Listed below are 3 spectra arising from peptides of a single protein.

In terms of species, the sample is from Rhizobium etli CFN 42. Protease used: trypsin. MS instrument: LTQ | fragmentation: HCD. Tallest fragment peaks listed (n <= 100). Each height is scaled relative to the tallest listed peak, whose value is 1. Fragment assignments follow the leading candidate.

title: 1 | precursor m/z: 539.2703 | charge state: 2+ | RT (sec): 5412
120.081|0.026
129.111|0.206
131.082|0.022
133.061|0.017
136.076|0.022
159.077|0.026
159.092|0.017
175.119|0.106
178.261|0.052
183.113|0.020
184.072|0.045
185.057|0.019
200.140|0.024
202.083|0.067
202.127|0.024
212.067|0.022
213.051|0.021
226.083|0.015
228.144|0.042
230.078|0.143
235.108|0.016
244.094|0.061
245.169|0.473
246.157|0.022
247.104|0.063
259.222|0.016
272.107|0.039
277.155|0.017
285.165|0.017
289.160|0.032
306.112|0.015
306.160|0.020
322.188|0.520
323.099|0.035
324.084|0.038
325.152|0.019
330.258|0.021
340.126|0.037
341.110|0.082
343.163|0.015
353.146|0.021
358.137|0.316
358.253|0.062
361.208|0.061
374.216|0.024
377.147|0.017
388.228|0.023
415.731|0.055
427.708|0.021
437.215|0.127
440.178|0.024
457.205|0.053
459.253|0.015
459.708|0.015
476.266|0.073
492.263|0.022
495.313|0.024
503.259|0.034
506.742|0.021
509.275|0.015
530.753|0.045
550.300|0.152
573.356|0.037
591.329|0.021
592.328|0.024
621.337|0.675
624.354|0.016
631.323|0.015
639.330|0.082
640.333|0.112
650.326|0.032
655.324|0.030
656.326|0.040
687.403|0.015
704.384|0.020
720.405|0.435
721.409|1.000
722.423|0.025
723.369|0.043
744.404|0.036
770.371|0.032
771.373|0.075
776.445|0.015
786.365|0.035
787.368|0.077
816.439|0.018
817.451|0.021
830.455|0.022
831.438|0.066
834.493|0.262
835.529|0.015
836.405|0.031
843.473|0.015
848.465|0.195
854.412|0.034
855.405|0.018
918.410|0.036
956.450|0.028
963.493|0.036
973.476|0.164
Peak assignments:
120.081 imm(F)
175.119 y1
202.083 a2
212.067 b2-H2O
213.051 b2-NH3
230.078 b2
244.094 int DQ
322.188 y2
340.126 b3-H2O
341.110 b3-NH3
343.163 int DQV
358.137 b3
415.731 y7-H2O++
437.215 y3
440.178 b4-NH3
457.205 b4
530.753 precursor-NH3++
550.300 y4
621.337 y5
720.405 y6
830.455 y7-H2O
831.438 y7-NH3
848.465 y7
963.493 y8
First choice: NDQVALDFR, very strong, 99%
Probable second peptide in the scan: ASM[Oxidation]MYGLMR, charge 2, m/z 538.24; its peaks: b2 159.077, b3 306.112, y2 306.160, y4 476.266, y5 639.330, y6 770.371

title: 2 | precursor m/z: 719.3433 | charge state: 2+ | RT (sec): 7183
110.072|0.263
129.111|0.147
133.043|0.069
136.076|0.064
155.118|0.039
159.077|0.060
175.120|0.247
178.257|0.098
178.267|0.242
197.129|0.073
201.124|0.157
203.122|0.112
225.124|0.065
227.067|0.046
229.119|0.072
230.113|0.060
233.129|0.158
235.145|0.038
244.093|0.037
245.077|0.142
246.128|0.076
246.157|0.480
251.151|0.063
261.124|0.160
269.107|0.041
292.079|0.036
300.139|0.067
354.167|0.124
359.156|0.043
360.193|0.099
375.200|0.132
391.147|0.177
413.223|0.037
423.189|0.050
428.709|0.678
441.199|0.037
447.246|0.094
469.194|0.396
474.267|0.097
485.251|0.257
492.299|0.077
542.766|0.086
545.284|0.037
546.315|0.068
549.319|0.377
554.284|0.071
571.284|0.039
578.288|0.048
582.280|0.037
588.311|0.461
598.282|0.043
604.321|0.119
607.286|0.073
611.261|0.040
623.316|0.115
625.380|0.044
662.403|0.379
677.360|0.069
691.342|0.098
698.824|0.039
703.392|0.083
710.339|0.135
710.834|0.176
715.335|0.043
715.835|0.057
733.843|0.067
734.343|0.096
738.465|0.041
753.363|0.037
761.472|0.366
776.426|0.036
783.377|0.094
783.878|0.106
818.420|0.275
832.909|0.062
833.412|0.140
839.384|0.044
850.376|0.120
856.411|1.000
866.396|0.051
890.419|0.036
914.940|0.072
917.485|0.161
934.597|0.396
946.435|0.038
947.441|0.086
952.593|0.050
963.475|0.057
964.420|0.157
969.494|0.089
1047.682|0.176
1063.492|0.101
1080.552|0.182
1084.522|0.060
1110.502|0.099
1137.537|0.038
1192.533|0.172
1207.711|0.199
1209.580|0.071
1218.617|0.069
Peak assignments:
110.072 imm(H)
175.120 y1
197.129 a2
201.124 int DI-CO
225.124 b2
227.067 int ED-H2O
229.119 int DI
245.077 int ED
246.157 y2
251.151 int IH
269.107 int HM
354.167 b3
375.200 y3
428.709 y7++
441.199 a4
469.194 b4
474.267 y4
485.251 y8++
542.766 y9++
554.284 a5
571.284 y5-NH3
582.280 b5
588.311 y5
598.282 y10-H2O++
607.286 y10++
710.339 precursor-H2O++
710.834 precursor-NH3++
839.384 y7-NH3
850.376 b7
856.411 y7
964.420 b8
969.494 y8
1063.492 b9
1084.522 y9
1192.533 b10
First choice: [Gln->pyro-Glu]-QLEDIHMNVEAR, very strong, 99%
Probable second peptide in the scan: SAAEYVDVGMAGIR, charge 2, m/z 719.85; its peaks: b2 159.077, b3 230.113, b4 359.156, y6 604.321, y7 703.392, y8 818.420, y9 917.485, y10 1080.552

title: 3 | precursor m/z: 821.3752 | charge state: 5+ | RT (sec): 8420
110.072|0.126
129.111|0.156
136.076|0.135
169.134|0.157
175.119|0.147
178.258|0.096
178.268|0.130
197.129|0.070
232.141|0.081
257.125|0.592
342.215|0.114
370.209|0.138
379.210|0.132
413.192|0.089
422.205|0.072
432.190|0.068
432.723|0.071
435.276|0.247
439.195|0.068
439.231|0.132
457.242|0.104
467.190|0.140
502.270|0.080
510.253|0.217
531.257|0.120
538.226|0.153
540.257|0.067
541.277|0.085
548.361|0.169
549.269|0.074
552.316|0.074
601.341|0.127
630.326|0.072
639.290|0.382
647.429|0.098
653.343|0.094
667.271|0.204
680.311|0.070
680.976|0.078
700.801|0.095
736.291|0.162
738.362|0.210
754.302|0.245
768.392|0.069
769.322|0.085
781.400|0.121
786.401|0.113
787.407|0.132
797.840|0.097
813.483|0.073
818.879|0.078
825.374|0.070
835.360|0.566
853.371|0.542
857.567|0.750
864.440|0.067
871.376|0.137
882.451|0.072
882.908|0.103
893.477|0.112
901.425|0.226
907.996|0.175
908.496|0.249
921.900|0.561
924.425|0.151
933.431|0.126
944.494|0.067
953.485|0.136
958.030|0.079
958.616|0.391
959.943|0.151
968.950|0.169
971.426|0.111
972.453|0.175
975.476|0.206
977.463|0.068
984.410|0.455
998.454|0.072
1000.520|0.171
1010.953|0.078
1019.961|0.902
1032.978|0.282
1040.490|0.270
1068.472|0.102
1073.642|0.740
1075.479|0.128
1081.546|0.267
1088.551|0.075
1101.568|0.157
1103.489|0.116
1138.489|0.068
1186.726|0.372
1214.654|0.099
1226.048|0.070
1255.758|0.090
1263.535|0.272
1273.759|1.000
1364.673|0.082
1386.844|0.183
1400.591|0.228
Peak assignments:
110.072 imm(H)
136.076 imm(Y)
169.134 int PV-CO
175.119 y1
197.129 int PV
232.141 y2
379.210 y3
439.195 a4
467.190 b4
502.270 int PVTFG
510.253 y4
538.226 b5
540.257 int PGFTH
639.290 y5
653.343 int PGFTHL
667.271 b6
680.311 y17+++
700.801 y11++
736.291 b7-H2O
738.362 y6
754.302 b7
797.840 y13++
818.879 b15++
825.374 a8
835.360 b8-H2O
853.371 b8
871.376 y14++
882.908 b16++
901.425 y7
921.900 y15++
924.425 b17-H2O++
933.431 b17++
959.943 b18-H2O++
968.950 b18++
971.426 y16++
984.410 b9
1010.953 y17-H2O++
1019.961 y17++
1032.978 b19++
1040.490 y27+++
1075.479 y18-NH3++
1138.489 b11
1263.535 y10
1400.591 y11
First choice: AEEHAESVMPGFTHLQTAQPVTFGHHC[Carbamidomethyl]MAYVEMFGR, very strong, 99%

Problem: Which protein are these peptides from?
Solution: Argininosuccinate lyase (argH, Q2K3P2).

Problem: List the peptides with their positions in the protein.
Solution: QLEDIHMNVEAR (90-101), NDQVALDFR (120-128), AEEHAESVMPGFTHLQTAQPVTFGHHCMAYVEMFGR (153-188).

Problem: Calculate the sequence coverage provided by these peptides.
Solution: The sequence coverage is 57 of 467 residues, equal to 12%.